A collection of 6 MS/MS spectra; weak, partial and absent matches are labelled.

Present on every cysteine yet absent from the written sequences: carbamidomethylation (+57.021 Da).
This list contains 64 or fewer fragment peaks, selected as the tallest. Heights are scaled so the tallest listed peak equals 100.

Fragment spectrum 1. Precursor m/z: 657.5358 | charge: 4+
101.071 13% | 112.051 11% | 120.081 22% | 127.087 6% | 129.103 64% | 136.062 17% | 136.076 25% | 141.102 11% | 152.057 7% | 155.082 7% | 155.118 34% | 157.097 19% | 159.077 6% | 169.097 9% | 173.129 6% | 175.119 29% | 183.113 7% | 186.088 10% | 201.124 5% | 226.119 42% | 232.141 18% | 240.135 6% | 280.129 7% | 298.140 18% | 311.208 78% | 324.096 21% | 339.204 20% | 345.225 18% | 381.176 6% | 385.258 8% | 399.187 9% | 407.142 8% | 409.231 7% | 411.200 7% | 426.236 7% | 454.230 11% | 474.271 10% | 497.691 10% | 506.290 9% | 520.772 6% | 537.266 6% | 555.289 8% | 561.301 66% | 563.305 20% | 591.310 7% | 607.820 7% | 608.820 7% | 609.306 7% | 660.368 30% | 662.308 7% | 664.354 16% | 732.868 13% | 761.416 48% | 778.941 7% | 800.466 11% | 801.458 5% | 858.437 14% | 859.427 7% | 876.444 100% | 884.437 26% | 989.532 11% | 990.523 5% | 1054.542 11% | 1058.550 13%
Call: S(+79.97)RT(+79.97)PM(+15.99)TGQGAPAGGQGIGYTGPPHR - likely or SRT(+79.97)PM(+15.99)T(+79.97)GQGAPAGGQGIGYTGPPHR - long shot
Taxon: Neurospora crassa
Neutral mass: 2626.114 Da
Peak assignments, assuming the first: {"175.119": "y1 +R", "409.231": "y3 +PH", "563.305": "y5 +GP", "664.354": "y6 +T", "884.437": "y8 +GY", "1054.542": "y10 +GI", "732.868": "y15++", "407.142": "b3-H3PO4", "497.691": "b9-H3PO4++", "101.071": "immonium Q", "136.076": "immonium Y"}

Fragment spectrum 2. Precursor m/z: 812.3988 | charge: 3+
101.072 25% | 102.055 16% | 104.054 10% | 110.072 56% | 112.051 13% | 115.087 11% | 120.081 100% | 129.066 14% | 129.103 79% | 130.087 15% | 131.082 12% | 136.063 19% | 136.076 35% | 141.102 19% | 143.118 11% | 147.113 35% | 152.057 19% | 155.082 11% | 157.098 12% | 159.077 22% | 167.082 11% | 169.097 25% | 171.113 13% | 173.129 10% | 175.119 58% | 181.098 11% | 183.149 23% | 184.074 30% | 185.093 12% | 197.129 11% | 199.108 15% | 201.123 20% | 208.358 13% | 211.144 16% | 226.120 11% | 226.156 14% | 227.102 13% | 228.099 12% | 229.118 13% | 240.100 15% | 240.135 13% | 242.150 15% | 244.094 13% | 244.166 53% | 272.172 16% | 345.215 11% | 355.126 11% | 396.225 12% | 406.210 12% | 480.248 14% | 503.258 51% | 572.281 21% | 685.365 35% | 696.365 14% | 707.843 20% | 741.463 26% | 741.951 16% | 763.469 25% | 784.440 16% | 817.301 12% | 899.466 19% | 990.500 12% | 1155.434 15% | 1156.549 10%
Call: SASSPLGQLQLVEQDVLS(+79.97)PSGSR - very likely
Calculated monoisotopic mass: 2434.1741 Da
Precursor error: +0.2 ppm
Taxon: Neurospora crassa
Neutral mass: 2434.175 Da
Peak assignments: {"175.119": "y1 +R", "406.210": "y4 +SGS", "503.258": "y5 +P", "159.077": "b2 +SA", "572.281": "y6-H3PO4", "685.365": "y7-H3PO4", "784.440": "y8-H3PO4", "899.466": "y9-H3PO4", "1156.549": "y11-H3PO4", "228.099": "b3-H2O", "131.082": "a2", "101.072": "immonium Q", "102.055": "immonium E"}

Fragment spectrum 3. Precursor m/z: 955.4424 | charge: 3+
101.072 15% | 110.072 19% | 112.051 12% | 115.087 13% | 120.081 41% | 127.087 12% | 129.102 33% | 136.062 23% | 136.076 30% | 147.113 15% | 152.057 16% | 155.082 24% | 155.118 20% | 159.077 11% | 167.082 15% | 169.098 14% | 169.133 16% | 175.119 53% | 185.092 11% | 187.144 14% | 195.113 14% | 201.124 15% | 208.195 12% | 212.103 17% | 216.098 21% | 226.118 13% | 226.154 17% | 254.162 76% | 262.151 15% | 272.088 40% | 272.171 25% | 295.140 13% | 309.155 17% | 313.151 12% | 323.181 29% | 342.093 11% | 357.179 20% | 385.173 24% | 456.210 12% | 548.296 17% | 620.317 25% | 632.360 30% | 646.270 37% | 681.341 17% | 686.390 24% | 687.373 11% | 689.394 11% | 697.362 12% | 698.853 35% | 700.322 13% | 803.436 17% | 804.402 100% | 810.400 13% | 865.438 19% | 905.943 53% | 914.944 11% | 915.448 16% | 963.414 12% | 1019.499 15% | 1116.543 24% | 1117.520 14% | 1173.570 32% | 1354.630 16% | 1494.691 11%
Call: RPS(+79.97)PGAPYGPGPGVGTYGPSQPSPYANR - very likely
Calculated monoisotopic mass: 2863.3079 Da
Precursor error: -0.9 ppm
Taxon: Neurospora crassa
Neutral mass: 2863.305 Da
Peak assignments: {"175.119": "y1 +R", "620.317": "y5", "804.402": "y7 +PS", "1019.499": "y9 +SQ", "1116.543": "y10 +P", "1173.570": "y11 +G", "1494.691": "y14 +GTY", "1354.630": "y27++", "254.162": "b2 +RP", "646.270": "b6", "963.414": "b9 +PYG", "915.448": "y8-NH3", "323.181": "b3-H3PO4", "548.296": "b6-H3PO4", "865.438": "b9-H3PO4", "212.103": "internal GPG", "226.118": "internal PGA", "295.140": "internal PSQ-H2O", "309.155": "internal GPGP", "313.151": "internal PSQ", "101.072": "immonium Q", "136.076": "immonium Y"}

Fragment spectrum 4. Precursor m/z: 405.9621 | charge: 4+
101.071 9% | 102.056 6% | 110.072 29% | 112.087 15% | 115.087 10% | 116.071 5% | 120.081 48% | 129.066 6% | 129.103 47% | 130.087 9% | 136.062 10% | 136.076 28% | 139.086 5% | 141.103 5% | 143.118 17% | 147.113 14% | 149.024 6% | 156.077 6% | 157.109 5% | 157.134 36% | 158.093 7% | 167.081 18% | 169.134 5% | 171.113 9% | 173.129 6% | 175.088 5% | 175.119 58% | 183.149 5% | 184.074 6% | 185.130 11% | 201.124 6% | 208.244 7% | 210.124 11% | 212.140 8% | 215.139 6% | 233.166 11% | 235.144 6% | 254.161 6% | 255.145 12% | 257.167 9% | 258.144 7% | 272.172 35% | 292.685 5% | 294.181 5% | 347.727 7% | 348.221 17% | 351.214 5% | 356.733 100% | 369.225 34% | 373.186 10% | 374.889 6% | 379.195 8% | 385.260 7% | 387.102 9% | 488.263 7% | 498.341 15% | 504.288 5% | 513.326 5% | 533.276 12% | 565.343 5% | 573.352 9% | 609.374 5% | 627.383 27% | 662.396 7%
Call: AGLSPTKHS(+79.97)PPVPPR - toss-up or AGLS(+79.97)PTKHSPPVPPR - long shot
Taxon: Neurospora crassa
Neutral mass: 1619.819 Da
Peak assignments, assuming the first: {"175.119": "y1 +R", "272.172": "y2 +P", "369.225": "y3 +P", "565.343": "y5 +PV", "662.396": "y6 +P", "129.066": "b2 +AG", "157.109": "y1-H2O", "158.093": "y1-NH3", "254.161": "y2-H2O", "255.145": "y2-NH3", "351.214": "y3-H2O", "101.071": "a2", "258.144": "internal GLS", "294.181": "internal PPV", "110.072": "immonium H", "112.087": "immonium R-NH3"}

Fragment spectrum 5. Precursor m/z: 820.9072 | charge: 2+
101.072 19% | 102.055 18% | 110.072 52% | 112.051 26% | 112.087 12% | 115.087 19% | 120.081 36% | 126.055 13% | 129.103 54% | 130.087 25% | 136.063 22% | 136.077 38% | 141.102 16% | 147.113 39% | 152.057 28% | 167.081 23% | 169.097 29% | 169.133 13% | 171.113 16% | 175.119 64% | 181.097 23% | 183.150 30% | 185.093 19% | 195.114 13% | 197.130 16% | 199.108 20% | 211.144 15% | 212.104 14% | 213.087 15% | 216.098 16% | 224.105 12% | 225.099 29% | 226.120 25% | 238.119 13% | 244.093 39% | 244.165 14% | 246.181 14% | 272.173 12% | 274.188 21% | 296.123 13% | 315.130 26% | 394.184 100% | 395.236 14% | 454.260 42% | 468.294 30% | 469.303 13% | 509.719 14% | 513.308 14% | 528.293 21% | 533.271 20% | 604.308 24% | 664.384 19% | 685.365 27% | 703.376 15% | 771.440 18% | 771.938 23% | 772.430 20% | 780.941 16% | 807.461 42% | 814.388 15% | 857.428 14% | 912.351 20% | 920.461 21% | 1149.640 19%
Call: (-17.03)-QRGS(+79.97)PPPEPTLTAVK - very likely
Calculated monoisotopic mass: 1639.7971 Da
Precursor error: +1.7 ppm
Taxon: Neurospora crassa
Neutral mass: 1639.800 Da
Peak assignments: {"147.113": "y1 +K", "246.181": "y2 +V", "1149.640": "y11", "912.351": "b8", "129.103": "y1-H2O", "130.087": "y1-NH3", "394.184": "b4-H3PO4", "814.388": "b8-H3PO4", "101.072": "immonium Q", "102.055": "immonium E", "112.087": "immonium R-NH3"}

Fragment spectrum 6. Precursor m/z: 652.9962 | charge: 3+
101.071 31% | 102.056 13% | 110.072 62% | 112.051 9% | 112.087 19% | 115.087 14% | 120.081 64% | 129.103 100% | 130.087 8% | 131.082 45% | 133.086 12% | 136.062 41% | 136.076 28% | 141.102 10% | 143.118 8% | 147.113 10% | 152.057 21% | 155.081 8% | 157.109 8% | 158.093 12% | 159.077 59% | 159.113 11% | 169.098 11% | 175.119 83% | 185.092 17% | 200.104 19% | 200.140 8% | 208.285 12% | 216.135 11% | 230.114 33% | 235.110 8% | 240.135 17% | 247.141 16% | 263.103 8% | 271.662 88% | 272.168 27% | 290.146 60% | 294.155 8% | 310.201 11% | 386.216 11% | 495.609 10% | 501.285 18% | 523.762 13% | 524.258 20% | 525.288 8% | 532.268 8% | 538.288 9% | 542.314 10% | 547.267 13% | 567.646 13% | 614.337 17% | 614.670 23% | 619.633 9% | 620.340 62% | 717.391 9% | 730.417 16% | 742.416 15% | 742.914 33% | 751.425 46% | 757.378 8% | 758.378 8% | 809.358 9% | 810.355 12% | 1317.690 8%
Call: SAAQPPRPS(+79.97)SKLDNRPR - toss-up or SAAQPPRPSS(+79.97)KLDNRPR - toss-up
Taxon: Neurospora crassa
Neutral mass: 1955.967 Da
Peak assignments, assuming the first: {"175.119": "y1 +R", "272.168": "y2 +P", "542.314": "y4 +NR", "271.662": "y4++", "159.077": "b2 +SA", "230.114": "b3 +A", "157.109": "y1-H2O", "158.093": "y1-NH3", "525.288": "y4-NH3", "751.425": "y13-H3PO4++", "1317.690": "b13-H3PO4", "131.082": "a2", "620.340": "precursor-H3PO4+++", "101.071": "immonium Q", "112.087": "immonium R-NH3"}

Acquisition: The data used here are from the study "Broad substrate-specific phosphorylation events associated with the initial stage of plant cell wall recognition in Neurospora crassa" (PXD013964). The sample material stems from Neurospora crassa. For digestion, trypsin was used. Spectra from Q Exactive.